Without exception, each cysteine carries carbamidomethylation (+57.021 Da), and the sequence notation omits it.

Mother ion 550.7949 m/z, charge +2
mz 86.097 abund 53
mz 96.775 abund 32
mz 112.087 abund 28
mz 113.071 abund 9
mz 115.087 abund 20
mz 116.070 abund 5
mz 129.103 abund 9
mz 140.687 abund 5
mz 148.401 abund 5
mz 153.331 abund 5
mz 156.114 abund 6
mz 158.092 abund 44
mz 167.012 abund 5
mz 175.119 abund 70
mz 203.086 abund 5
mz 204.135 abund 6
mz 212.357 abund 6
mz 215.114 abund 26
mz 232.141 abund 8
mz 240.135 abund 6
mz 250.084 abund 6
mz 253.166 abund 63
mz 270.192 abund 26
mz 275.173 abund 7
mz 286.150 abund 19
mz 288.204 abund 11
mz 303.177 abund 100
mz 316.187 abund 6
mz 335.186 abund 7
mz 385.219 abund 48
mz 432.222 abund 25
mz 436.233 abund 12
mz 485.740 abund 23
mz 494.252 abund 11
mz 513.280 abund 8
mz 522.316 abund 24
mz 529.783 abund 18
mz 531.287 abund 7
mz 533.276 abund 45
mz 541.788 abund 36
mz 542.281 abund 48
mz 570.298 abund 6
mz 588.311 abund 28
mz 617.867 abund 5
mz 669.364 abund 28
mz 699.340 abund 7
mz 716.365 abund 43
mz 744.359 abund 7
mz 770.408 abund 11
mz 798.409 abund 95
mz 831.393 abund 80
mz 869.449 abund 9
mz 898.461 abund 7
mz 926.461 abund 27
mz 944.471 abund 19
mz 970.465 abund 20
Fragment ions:
175.12 y(1) +R
288.20 y(2) +L
531.29 y(4) +EN
588.31 y(5) +G
831.39 y(7) +QD
944.47 y(8) +L
270.19 b(2) +RL
513.28 b(4) +QD
570.30 b(5) +G
699.34 b(6) +E
926.46 b(8) +NL
158.09 y(1)-NH3
385.22 y(3)-NH3
286.15 y(5)-NH3++
253.17 b(2)-NH3
541.79 p-H2O++
542.28 p-NH3++
86.10 imm L/I
112.09 imm R-NH3
Likeliest peptide: RLQDGENLR
Reliability: 95%
Alternative assignments: none close
Modified residues: none
Theoretical neutral mass: 1099.5734 Da
Error: +1.7 ppm
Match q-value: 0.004
Neutral mass: 1099.575 Da
Cleavage: one end was not made by the enzyme

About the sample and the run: Digested with trypsin. Run on Q Exactive, fragmented with HCD.